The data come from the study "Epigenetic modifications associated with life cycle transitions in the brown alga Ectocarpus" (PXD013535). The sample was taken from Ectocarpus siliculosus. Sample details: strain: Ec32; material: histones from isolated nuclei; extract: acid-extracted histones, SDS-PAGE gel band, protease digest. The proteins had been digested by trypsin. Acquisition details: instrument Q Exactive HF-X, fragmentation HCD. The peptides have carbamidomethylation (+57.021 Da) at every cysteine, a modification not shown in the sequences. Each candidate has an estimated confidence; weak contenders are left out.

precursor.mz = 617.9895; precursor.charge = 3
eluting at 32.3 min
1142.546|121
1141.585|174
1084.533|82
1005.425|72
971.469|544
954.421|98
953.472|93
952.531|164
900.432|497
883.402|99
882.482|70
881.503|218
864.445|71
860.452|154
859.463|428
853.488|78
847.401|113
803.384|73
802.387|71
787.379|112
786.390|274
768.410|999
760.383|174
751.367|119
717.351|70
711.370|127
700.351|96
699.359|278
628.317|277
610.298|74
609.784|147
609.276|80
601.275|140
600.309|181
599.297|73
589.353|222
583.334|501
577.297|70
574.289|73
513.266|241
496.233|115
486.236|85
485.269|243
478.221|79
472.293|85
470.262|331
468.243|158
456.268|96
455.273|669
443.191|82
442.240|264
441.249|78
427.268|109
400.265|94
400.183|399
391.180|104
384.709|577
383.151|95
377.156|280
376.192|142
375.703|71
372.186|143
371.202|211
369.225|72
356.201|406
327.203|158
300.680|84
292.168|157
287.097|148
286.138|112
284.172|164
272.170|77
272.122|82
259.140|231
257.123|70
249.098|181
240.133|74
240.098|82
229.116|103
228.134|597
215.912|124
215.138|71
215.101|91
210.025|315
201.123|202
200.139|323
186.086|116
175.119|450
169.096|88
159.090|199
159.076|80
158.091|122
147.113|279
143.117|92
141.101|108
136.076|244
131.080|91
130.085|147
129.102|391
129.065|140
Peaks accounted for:
ion	m/z
y1 +K	147.11
y2 +H	284.17
y3 +S	371.20
y4 +A	442.24
y5 +W	628.32
y6 +A	699.36
y7 +S	786.39
y8 +N	900.43
y9 +A	971.47
y9^2+	486.24
y10 +L	1084.53
y11 +G	1141.59
b4	356.20
b5 +V	455.27
b6 +Q	583.33
b6^2+	292.17
b8 +QG	768.41
b8^2+	384.71
b9 +L	881.50
b9^2+	441.25
b10 +A	952.53
b12^2+ +NS	577.30
y1-H2O	129.10
y1-NH3	130.09
y5-H2O	610.30
y8-NH3	883.40
y9-H2O	953.47
b8-H2O^2+	375.70
b8-NH3^2+	376.19
AG internal	129.07
SA-CO internal	131.08
QG-CO internal	158.09
SA internal	159.08
QG internal	186.09
VQ-CO internal	200.14
VQ internal	228.13
QQ internal	257.12
immonium W	159.09
Interpretation: RAGAVQQGLANSAWASHK
Est. probability: 99%
Theoretical neutral mass: 1850.9500 Da; Mass error: -1.8 ppm; Intensity explained: 52%; Cleavages seen: 14 of 17; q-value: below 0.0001; Taxon: Ectocarpus siliculosus; Neutral mass: 1850.947 Da; Stretches of unproven order: R1-A4